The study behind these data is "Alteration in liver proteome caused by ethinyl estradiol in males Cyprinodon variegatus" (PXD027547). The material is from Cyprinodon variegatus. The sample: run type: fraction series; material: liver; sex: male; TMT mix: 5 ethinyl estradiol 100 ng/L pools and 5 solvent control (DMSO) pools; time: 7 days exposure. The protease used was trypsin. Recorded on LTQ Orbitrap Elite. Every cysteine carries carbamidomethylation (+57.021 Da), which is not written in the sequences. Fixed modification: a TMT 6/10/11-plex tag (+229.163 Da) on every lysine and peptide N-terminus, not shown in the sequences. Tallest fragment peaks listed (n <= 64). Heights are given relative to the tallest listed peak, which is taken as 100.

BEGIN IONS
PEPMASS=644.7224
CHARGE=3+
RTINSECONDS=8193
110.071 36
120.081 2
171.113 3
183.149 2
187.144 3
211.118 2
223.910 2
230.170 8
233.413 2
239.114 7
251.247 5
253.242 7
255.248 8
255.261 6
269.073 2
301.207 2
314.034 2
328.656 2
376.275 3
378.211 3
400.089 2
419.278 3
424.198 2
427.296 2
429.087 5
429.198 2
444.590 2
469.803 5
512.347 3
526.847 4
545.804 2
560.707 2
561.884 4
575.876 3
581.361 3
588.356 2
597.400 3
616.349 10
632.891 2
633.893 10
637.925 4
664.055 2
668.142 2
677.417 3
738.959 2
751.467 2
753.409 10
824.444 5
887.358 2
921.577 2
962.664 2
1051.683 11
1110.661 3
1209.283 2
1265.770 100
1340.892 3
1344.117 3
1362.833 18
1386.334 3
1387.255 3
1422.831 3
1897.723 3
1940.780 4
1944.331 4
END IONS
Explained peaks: no ion series assigned
Ranking: unknown